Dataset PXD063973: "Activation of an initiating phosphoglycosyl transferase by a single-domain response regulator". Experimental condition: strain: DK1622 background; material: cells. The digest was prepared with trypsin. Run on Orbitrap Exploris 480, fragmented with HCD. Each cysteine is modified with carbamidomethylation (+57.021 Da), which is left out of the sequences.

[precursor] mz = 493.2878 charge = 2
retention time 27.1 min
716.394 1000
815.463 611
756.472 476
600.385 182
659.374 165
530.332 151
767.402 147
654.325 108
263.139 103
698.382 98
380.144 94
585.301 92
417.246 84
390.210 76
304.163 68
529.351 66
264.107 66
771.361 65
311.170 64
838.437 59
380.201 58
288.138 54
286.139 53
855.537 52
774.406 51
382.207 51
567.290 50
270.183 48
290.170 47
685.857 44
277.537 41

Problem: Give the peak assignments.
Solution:
304.16: y2+ +ER
417.25: y3+ +L
530.33: y4+ +L
659.37: y5+ +E
716.39: y6+ +G
815.46: y7+ +V
270.18: b3+ +GIV
698.38: y6-H2O+
286.14: internal VGE

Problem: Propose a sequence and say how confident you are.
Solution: GIVGELLER
Reliability: 99%
Other possibilities: none in contention

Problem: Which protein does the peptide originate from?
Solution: Peptidase family M22, nonpeptidase-like protein (MXAN_2559, Q1D995), residues 55 to 63.

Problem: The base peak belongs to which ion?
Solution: m/z 716.394 represents y6+, namely the last 6 residues (GELLER), charge 1+.